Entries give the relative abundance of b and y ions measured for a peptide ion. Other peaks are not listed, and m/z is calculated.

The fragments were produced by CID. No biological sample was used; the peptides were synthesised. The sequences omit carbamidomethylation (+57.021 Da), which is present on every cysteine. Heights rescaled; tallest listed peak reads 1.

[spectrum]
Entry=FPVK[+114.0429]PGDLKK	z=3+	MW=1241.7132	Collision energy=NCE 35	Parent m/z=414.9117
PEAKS
m/z 147.113 intensiteit 0.022 (y1)
m/z 194.650 intensiteit 0.045 (y3²⁺)
m/z 245.128 intensiteit 0.090 (b2)
m/z 275.208 intensiteit 0.011 (y2)
m/z 293.671 intensiteit 0.101 (b4²⁺)
m/z 329.200 intensiteit 0.135 (y6²⁺)
m/z 342.197 intensiteit 0.079 (b5²⁺)
m/z 344.197 intensiteit 0.034 (b3)
m/z 370.708 intensiteit 0.079 (b6²⁺)
m/z 388.292 intensiteit 0.090 (y3)
m/z 428.222 intensiteit 0.034 (b7²⁺)
m/z 450.269 intensiteit 0.124 (y7²⁺)
m/z 484.764 intensiteit 0.022 (b8²⁺)
m/z 499.803 intensiteit 0.742 (y8²⁺)
m/z 503.319 intensiteit 0.022 (y4)
m/z 548.330 intensiteit 1.000 (y9²⁺)
m/z 548.811 intensiteit 0.562 (b9²⁺)
m/z 560.340 intensiteit 0.022 (y5)
m/z 586.335 intensiteit 0.067 (b4)
m/z 657.393 intensiteit 0.180 (y6)
m/z 855.436 intensiteit 0.022 (b7)
m/z 968.520 intensiteit 0.011 (b8)

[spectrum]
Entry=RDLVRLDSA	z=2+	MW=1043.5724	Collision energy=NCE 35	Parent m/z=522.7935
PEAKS
m/z 272.135 intensiteit 0.060 (b2)
m/z 292.114 intensiteit 0.010 (y3)
m/z 320.698 intensiteit 0.060 (b5²⁺)
m/z 377.240 intensiteit 0.030 (b6²⁺)
m/z 385.219 intensiteit 0.030 (b3)
m/z 405.198 intensiteit 0.020 (y4)
m/z 434.754 intensiteit 1.000 (b7²⁺)
m/z 444.743 intensiteit 0.100 (y8²⁺)
m/z 478.270 intensiteit 0.040 (b8²⁺)
m/z 484.288 intensiteit 0.050 (b4)
m/z 561.299 intensiteit 0.010 (y5)
m/z 660.367 intensiteit 0.030 (y6)
m/z 773.452 intensiteit 0.090 (y7)
m/z 888.479 intensiteit 0.040 (y8)

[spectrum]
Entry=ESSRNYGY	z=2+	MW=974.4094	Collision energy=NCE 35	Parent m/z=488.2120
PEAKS
m/z 182.081 intensiteit 0.949 (y1)
m/z 217.082 intensiteit 0.034 (b2)
m/z 239.103 intensiteit 1.000 (y2)
m/z 380.175 intensiteit 0.169 (y6²⁺)
m/z 397.675 intensiteit 0.102 (b7²⁺)
m/z 402.166 intensiteit 0.220 (y3)
m/z 423.691 intensiteit 0.661 (y7²⁺)
m/z 460.215 intensiteit 0.051 (b4)
m/z 516.209 intensiteit 0.051 (y4)
m/z 574.258 intensiteit 0.051 (b5)
m/z 672.310 intensiteit 0.034 (y5)
m/z 737.321 intensiteit 0.186 (b6)
m/z 759.342 intensiteit 0.271 (y6)
m/z 794.343 intensiteit 0.305 (b7)

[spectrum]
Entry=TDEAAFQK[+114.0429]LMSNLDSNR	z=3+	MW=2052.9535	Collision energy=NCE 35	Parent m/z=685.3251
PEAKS
m/z 217.082 intensiteit 0.080 (b2)
m/z 289.162 intensiteit 0.020 (y2)
m/z 302.656 intensiteit 0.010 (y5²⁺)
m/z 346.124 intensiteit 0.050 (b3)
m/z 376.194 intensiteit 0.100 (y3)
m/z 403.194 intensiteit 0.040 (y7²⁺)
m/z 417.162 intensiteit 0.080 (b4)
m/z 468.714 intensiteit 0.110 (y8²⁺)
m/z 488.199 intensiteit 0.150 (b5)
m/z 491.221 intensiteit 0.430 (y4)
m/z 503.235 intensiteit 0.040 (b8²⁺)
m/z 525.256 intensiteit 0.060 (y9²⁺)
m/z 559.777 intensiteit 0.070 (b9²⁺)
m/z 604.305 intensiteit 0.170 (y5)
m/z 625.298 intensiteit 0.120 (b10²⁺)
m/z 635.267 intensiteit 0.220 (b6)
m/z 646.325 intensiteit 0.190 (y10²⁺)
m/z 668.814 intensiteit 0.120 (b11²⁺)
m/z 710.354 intensiteit 0.130 (y11²⁺)
m/z 718.348 intensiteit 0.200 (y6)
m/z 725.835 intensiteit 0.070 (b12²⁺)
m/z 763.326 intensiteit 0.090 (b7)
m/z 782.377 intensiteit 0.230 (b13²⁺)
m/z 783.888 intensiteit 0.540 (y12²⁺)
m/z 805.380 intensiteit 0.330 (y7)
m/z 819.407 intensiteit 0.200 (y13²⁺)
m/z 839.891 intensiteit 0.040 (b14²⁺)
m/z 854.925 intensiteit 0.330 (y14²⁺)
m/z 883.407 intensiteit 0.020 (b15²⁺)
m/z 919.447 intensiteit 1.000 (y15²⁺)
m/z 936.420 intensiteit 0.150 (y8)
m/z 940.428 intensiteit 0.020 (b16²⁺)
m/z 976.960 intensiteit 0.060 (y16²⁺)
m/z 1005.464 intensiteit 0.040 (b8)
m/z 1049.504 intensiteit 0.030 (y9)
m/z 1118.548 intensiteit 0.060 (b9)
m/z 1249.588 intensiteit 0.030 (b10)

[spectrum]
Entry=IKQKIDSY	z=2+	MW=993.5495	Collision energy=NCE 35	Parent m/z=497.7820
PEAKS
m/z 182.081 intensiteit 0.140 (y1)
m/z 242.186 intensiteit 0.260 (b2)
m/z 269.113 intensiteit 0.240 (y2)
m/z 363.729 intensiteit 0.060 (b6²⁺)
m/z 370.245 intensiteit 0.180 (b3)
m/z 384.140 intensiteit 0.050 (y3)
m/z 407.245 intensiteit 0.230 (b7²⁺)
m/z 441.240 intensiteit 0.700 (y7²⁺)
m/z 611.424 intensiteit 0.110 (b5)
m/z 625.319 intensiteit 0.220 (y5)
m/z 726.451 intensiteit 0.260 (b6)
m/z 753.378 intensiteit 1.000 (y6)
m/z 813.483 intensiteit 0.080 (b7)
m/z 881.473 intensiteit 0.070 (y7)

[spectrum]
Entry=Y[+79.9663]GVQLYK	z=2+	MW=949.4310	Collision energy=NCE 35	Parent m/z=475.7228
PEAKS
m/z 147.113 intensiteit 0.210 (y1)
m/z 301.058 intensiteit 0.150 (b2)
m/z 310.176 intensiteit 1.000 (y2)
m/z 400.127 intensiteit 0.380 (b3)
m/z 423.260 intensiteit 0.700 (y3)
m/z 528.185 intensiteit 0.290 (b4)
m/z 551.319 intensiteit 0.850 (y4)
m/z 641.269 intensiteit 0.760 (b5)
m/z 650.387 intensiteit 0.170 (y5)
m/z 707.409 intensiteit 0.090 (y6)
m/z 804.333 intensiteit 1.000 (b6)

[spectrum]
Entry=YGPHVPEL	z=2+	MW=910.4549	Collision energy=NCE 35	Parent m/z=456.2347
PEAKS
m/z 132.102 intensiteit 0.080 (y1)
m/z 221.092 intensiteit 0.070 (b2)
m/z 228.106 intensiteit 0.050 (b4²⁺)
m/z 261.145 intensiteit 0.030 (y2)
m/z 297.666 intensiteit 0.010 (y5²⁺)
m/z 326.166 intensiteit 0.100 (b6²⁺)
m/z 346.192 intensiteit 0.030 (y6²⁺)
m/z 358.197 intensiteit 0.750 (y3)
m/z 390.687 intensiteit 0.900 (b7²⁺)
m/z 554.272 intensiteit 0.810 (b5)
m/z 594.325 intensiteit 0.010 (y5)
m/z 651.325 intensiteit 0.130 (b6)
m/z 691.377 intensiteit 0.110 (y6)
m/z 748.399 intensiteit 0.040 (y7)
m/z 780.367 intensiteit 1.000 (b7)

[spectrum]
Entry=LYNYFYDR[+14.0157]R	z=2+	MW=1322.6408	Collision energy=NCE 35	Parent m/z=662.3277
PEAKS
m/z 277.155 intensiteit 0.090 (b2)
m/z 312.167 intensiteit 0.030 (y4²⁺)
m/z 345.236 intensiteit 1.000 (y2)
m/z 385.701 intensiteit 0.010 (y5²⁺)
m/z 391.198 intensiteit 0.220 (b3)
m/z 460.263 intensiteit 0.050 (y3)
m/z 467.233 intensiteit 0.160 (y6²⁺)
m/z 524.254 intensiteit 0.250 (y7²⁺)
m/z 554.261 intensiteit 0.210 (b4)
m/z 575.272 intensiteit 0.030 (b8²⁺)
m/z 605.786 intensiteit 0.160 (y8²⁺)
m/z 623.326 intensiteit 0.080 (y4)
m/z 701.329 intensiteit 0.190 (b5)
m/z 770.394 intensiteit 0.050 (y5)
m/z 864.393 intensiteit 0.060 (b6)
m/z 933.458 intensiteit 0.020 (y6)
m/z 979.420 intensiteit 0.470 (b7)
m/z 1047.501 intensiteit 0.020 (y7)
m/z 1149.536 intensiteit 0.150 (b8)

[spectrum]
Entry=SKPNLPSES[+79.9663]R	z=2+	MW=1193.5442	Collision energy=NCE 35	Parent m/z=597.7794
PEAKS
m/z 175.119 intensiteit 0.060 (y1)
m/z 216.134 intensiteit 0.280 (b2)
m/z 270.661 intensiteit 0.010 (b5²⁺)
m/z 342.117 intensiteit 0.060 (y2)
m/z 362.703 intensiteit 0.010 (b7²⁺)
m/z 384.668 intensiteit 0.060 (y6²⁺)
m/z 427.230 intensiteit 0.010 (b4)
m/z 441.689 intensiteit 0.650 (y7²⁺)
m/z 490.216 intensiteit 0.380 (y8²⁺)
m/z 510.724 intensiteit 0.010 (b9²⁺)
m/z 540.314 intensiteit 1.000 (b5)
m/z 554.263 intensiteit 0.030 (y9²⁺)
m/z 558.192 intensiteit 0.150 (y4)
m/z 637.367 intensiteit 0.040 (b6)
m/z 655.245 intensiteit 0.270 (y5)
m/z 768.329 intensiteit 0.040 (y6)
m/z 853.441 intensiteit 0.120 (b8)
m/z 882.372 intensiteit 0.300 (y7)
m/z 979.424 intensiteit 0.580 (y8)
m/z 1020.440 intensiteit 0.060 (b9)